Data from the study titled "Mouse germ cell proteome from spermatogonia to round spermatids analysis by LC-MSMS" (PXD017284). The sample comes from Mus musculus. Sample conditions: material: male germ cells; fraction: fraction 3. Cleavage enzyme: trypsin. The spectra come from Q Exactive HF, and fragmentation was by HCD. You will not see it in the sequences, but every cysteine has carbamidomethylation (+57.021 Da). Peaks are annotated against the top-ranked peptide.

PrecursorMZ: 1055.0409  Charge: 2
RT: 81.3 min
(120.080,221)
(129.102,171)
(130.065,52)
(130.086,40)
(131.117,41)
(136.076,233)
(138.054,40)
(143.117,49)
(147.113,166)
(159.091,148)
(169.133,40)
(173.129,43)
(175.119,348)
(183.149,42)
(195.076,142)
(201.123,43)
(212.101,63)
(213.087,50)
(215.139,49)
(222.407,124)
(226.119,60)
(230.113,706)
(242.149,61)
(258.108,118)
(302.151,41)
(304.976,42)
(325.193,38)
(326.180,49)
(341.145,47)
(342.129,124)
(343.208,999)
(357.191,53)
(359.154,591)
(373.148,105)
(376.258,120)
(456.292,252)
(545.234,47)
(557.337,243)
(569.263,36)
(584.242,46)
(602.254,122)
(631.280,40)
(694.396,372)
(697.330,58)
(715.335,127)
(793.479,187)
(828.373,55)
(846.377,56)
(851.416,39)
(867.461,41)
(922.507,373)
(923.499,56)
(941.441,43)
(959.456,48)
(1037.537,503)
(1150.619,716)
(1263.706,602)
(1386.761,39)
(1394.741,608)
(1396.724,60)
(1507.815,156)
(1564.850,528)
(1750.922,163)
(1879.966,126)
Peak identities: imm W at 159.091, y1 at 175.119, b2-H2O at 212.101, b2-NH3 at 213.087, int. TI at 215.139, b2 at 230.113, int. QE at 258.108, int. GLM at 302.151, y3-NH3 at 326.180, b3-H2O at 341.145, b3-NH3 at 342.129, y3 at 343.208, int. WGL at 357.191, b3 at 359.154, int. EWG at 373.148, y4 at 456.292, b4 at 545.234, y5 at 557.337, b5-H2O at 584.242, b5 at 602.254, y6 at 694.396, b6-H2O at 697.330, b6 at 715.335, b7-H2O at 828.373, b7 at 846.377, y15-NH3++ at 867.461, y8 at 922.507, b8-H2O at 941.441, b8 at 959.456, y9 at 1037.537, y10 at 1150.619, y11 at 1263.706, y12 at 1394.741, y13 at 1507.815, y14 at 1564.850, y15 at 1750.922, y16 at 1879.966
Candidate: TQEWGLMILDEVHTIPAR - 99%
Precursor error: -2.5 ppm; Bond coverage: 14 of 17; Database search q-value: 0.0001; From protein: General transcription and DNA repair factor IIH helicase/translocase subunit XPB (Ercc3, P49135); Species: Mus musculus; Neutral mass: 2108.067 Da; Stretches of unproven order: T1-Q2, E11-V12, P16-A17